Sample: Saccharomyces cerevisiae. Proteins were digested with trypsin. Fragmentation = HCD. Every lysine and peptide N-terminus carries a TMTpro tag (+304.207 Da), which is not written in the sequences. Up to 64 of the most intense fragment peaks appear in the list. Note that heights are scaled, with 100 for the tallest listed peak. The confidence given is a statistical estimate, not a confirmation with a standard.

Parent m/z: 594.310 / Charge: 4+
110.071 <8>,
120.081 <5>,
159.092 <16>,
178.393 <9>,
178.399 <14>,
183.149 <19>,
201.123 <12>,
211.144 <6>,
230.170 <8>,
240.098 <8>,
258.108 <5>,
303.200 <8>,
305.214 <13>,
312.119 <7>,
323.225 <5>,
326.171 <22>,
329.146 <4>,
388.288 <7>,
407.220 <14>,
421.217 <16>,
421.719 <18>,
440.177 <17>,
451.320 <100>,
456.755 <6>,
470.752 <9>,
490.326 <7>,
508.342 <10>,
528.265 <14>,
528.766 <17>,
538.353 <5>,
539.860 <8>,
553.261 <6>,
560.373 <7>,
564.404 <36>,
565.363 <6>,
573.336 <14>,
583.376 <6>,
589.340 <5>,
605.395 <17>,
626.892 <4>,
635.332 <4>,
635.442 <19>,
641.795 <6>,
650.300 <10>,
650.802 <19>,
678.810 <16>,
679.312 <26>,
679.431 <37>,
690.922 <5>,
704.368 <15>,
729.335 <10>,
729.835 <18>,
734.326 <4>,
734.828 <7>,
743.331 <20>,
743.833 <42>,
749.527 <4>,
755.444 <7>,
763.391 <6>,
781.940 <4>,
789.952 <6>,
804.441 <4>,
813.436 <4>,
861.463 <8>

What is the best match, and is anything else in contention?
FHDHVDEDGEPIDIK 0.99

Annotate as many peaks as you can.
110.07 = imm H; 120.08 = imm F; 305.21 = intact tag; 326.17 = int PID; 421.22 = b4 2+; 451.32 = y1; 470.75 = b5 2+; 528.27 = b6 2+; 528.77 = b6 2+ 13C; 564.40 = y2; 589.34 = b2; 650.30 = b8 2+; 678.81 = b9 2+; 679.31 = b9 2+ 13C; 679.43 = y3; 704.37 = b3; 734.33 = b10-H2O 2+; 734.83 = b10-H2O 2+ 13C; 743.33 = b10 2+

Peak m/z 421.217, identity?
m/z 421.217 is b4 2+: the first 4 residues (FHDH), charge 2+.

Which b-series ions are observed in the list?
b2, b3, b4, b5, b6, b8, b9 and b10.

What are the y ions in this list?
y1, y2 and y3.

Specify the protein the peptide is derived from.
Coronin-like protein (CRN1, Q06440), residues 117 to 131.